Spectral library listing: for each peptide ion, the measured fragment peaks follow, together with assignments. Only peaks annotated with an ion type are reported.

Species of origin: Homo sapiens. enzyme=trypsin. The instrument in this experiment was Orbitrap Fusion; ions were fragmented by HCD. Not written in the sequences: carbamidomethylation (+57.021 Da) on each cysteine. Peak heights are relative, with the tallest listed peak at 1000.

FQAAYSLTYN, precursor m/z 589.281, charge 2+
```
mz[120.081] = 211 = imm F
mz[133.061] = 508 = y1
mz[136.076] = 1000 = imm Y
mz[173.129] = 31 = internal SL-28
mz[197.129] = 21 = internal LT-18
mz[200.103] = 53 = internal QA
mz[201.123] = 22 = internal SL
mz[207.113] = 19 = internal AY-28
mz[215.138] = 20 = internal LT
mz[233.091] = 21 = internal YS-18
mz[235.108] = 22 = internal AY
mz[237.123] = 319 = internal TY-28
mz[247.108] = 19 = internal TY-18
mz[251.103] = 31 = internal YS
mz[259.108] = 55 = b2-17
mz[265.118] = 125 = internal TY
mz[271.140] = 58 = internal QAA
mz[276.134] = 274 = b2
mz[279.097] = 194 = y2-17
mz[296.124] = 318 = y2
mz[304.130] = 29 = internal AYS-18
mz[306.144] = 44 = internal AAY
mz[322.140] = 23 = internal AYS
mz[330.144] = 26 = b3-17
mz[347.171] = 262 = b3
mz[380.147] = 25 = y3-17
mz[390.217] = 28 = a4
mz[393.177] = 35 = internal AAYS
mz[397.170] = 33 = y3
mz[401.178] = 37 = b4-17
mz[418.209] = 118 = b4
mz[434.204] = 44 = internal QAAY
mz[492.241] = 16 = y4-18
mz[553.279] = 52 = a5
mz[581.274] = 66 = b5
mz[650.294] = 46 = b6-18
mz[668.304] = 73 = b6
mz[864.428] = 25 = b8-18
```
Probability: 99%

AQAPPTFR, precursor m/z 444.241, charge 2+
```
mz[120.081] = 23 = imm F
mz[141.102] = 52 = internal AP-28
mz[158.093] = 13 = y1-17
mz[169.097] = 36 = internal AP
mz[175.119] = 106 = y1
mz[182.092] = 20 = b2-18
mz[183.076] = 300 = b2-17
mz[195.112] = 10 = internal PP
mz[199.108] = 12 = internal PT
mz[200.103] = 502 = b2
mz[254.113] = 22 = b3-17
mz[260.648] = 61 = y4^2
mz[271.140] = 92 = b3
mz[278.150] = 11 = internal PPT-18
mz[296.161] = 19 = internal PPT
mz[305.160] = 22 = y2-17
mz[309.174] = 219 = y5^2
mz[322.187] = 32 = y2
mz[367.196] = 11 = internal APPT
mz[399.717] = 18 = y7-18^2
mz[405.224] = 10 = y3-18
mz[406.210] = 12 = y3-17
mz[423.234] = 47 = y3
mz[502.276] = 26 = y4-18
mz[503.262] = 77 = y4-17
mz[520.288] = 557 = y4
mz[599.330] = 32 = y5-18
mz[600.315] = 154 = y5-17
mz[617.341] = 1000 = y5
mz[670.367] = 43 = y6-18
mz[671.354] = 72 = y6-17
mz[688.378] = 989 = y6
mz[799.410] = 153 = y7-17
```
Probability: 99%

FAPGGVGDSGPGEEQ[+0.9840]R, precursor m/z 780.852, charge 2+
```
mz[120.081] = 69 = imm F
mz[127.087] = 18 = internal PG-28
mz[155.082] = 74 = internal PG
mz[175.119] = 50 = y1
mz[191.118] = 75 = a2
mz[212.103] = 185 = internal PGG
mz[219.113] = 37 = b2
mz[304.161] = 73 = y2
mz[311.171] = 162 = internal PGGV
mz[368.195] = 39 = internal PGGVG
mz[433.205] = 49 = y3
mz[483.220] = 202 = internal PGGVGD
mz[501.284] = 24 = a6
mz[529.277] = 20 = b6
mz[562.251] = 12 = y4
mz[585.762] = 11 = y12-18^2
mz[594.759] = 16 = y12^2
mz[614.264] = 16 = y13-18^2
mz[619.270] = 19 = y5
mz[623.271] = 17 = y13^2
mz[662.794] = 114 = y14-18^2
mz[671.799] = 1000 = y14^2
mz[698.312] = 15 = y6-18
mz[699.292] = 12 = y6-17
mz[707.319] = 47 = y15^2
mz[716.323] = 168 = y6
mz[756.320] = 12 = y7-17
mz[773.345] = 240 = y7
mz[842.366] = 21 = y8-18
mz[860.377] = 583 = y8
mz[957.394] = 22 = y9-18
mz[975.405] = 175 = y9
mz[1014.418] = 40 = y10-18
mz[1032.426] = 792 = y10
mz[1131.495] = 121 = y11
mz[1188.515] = 194 = y12
mz[1227.523] = 18 = y13-18
mz[1245.537] = 377 = y13
mz[1342.591] = 207 = y14
```
Probability: 98%

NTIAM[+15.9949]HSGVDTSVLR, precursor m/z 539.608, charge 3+
```
mz[175.118] = 138 = y1
mz[188.102] = 211 = a2
mz[198.088] = 132 = b2-18
mz[216.098] = 196 = b2
mz[288.202] = 43 = y2
mz[387.271] = 57 = y3
mz[474.303] = 199 = y4
mz[526.774] = 220 = y10-18^2
mz[535.782] = 445 = y10^2
mz[575.352] = 467 = y5
mz[609.303] = 67 = y11^2
mz[612.820] = 129 = y12-64^2
mz[635.815] = 48 = y12-18^2
mz[636.322] = 58 = y12-18^2 isotope
mz[644.820] = 208 = y12^2
mz[669.365] = 64 = y13-64^2
mz[690.377] = 467 = y6
mz[701.359] = 51 = y13^2
mz[701.865] = 54 = y13^2 isotope
mz[789.451] = 68 = y7
mz[846.467] = 690 = y8
mz[933.497] = 1000 = y9
mz[1070.556] = 348 = y10
```
Probability: 99%